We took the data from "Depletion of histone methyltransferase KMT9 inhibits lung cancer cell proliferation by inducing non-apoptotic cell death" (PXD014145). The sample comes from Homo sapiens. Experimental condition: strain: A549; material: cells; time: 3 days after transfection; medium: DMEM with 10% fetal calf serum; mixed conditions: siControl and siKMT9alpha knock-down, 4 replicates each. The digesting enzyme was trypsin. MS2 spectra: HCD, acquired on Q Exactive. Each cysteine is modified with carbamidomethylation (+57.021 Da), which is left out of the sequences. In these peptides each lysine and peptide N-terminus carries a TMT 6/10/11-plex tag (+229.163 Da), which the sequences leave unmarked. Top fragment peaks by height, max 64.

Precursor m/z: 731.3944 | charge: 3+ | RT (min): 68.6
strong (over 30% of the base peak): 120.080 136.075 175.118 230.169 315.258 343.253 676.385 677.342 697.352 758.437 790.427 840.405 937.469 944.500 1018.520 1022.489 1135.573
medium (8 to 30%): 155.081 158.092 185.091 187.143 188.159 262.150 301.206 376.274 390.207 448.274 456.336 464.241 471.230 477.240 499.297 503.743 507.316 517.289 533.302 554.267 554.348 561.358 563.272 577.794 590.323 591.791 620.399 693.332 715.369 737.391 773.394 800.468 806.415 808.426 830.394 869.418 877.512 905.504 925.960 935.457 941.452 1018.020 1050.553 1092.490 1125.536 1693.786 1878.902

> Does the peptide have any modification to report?
No.

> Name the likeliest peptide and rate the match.
AFLDNPGILSELCGTLSR
Match confidence: very high
Other contenders: n/a

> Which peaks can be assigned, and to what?
230.17: cleaved tag, 790.43: b5, 120.08: Imm-F, 676.39: b4, 944.50: b7, 1022.49: y9, 937.47: y17-H2O++, 1135.57: y10, 175.12: y1, 693.33: y6, 448.27: b2, 806.42: y7, 533.30: y5, 935.46: y8, 561.36: b3, 158.09: y1-NH3, 773.39: b5-NH3, 301.21: b1, 262.15: y2

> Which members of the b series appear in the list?
b1, b2, b3, b4, b5 and b7.

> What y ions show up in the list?
y1, y2, y5, y6, y7, y8, y9 and y10.

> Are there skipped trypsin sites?
No site was missed.